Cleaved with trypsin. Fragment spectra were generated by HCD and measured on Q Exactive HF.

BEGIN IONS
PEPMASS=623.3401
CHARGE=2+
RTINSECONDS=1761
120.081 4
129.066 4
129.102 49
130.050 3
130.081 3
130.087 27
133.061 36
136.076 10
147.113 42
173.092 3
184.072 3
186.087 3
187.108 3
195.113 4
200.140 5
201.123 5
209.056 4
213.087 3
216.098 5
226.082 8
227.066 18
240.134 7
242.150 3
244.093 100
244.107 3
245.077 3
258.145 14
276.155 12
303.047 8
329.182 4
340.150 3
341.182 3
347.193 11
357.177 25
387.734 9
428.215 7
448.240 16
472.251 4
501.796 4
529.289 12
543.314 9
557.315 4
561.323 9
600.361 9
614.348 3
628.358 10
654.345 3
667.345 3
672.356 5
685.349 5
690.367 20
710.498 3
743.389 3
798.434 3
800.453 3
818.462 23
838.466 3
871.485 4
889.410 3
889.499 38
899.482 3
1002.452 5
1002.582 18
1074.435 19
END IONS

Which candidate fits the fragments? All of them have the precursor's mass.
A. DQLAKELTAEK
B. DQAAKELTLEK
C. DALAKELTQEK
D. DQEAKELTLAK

DQLAKELTAEK, choice A. Ion matches (b and y): 16 for A, 5 for B, 2 for C and 4 for D.

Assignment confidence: very high, 99%
Peak identities: 129.102 = y1-18, 130.087 = y1-17, 147.113 = y1, 173.092 = int(TA), 200.140 = int(AK), 216.098 = a2, 226.082 = b2-18, 227.066 = b2-17, 242.150 = int(QL), 244.093 = b2, 258.145 = y2-18, 276.155 = y2, 329.182 = a3, 340.150 = b3-17, 347.193 = y3, 357.177 = b3, 428.215 = b4, 448.240 = y4, 501.796 = y9^2, 543.314 = y5-18, 557.315 = y10-17^2, 561.323 = y5, 667.345 = b6-18, 672.356 = y6-18, 685.349 = b6, 690.367 = y6, 798.434 = b7, 800.453 = y7-18, 818.462 = y7, 871.485 = y8-18, 889.499 = y8, 899.482 = b8, 1002.582 = y9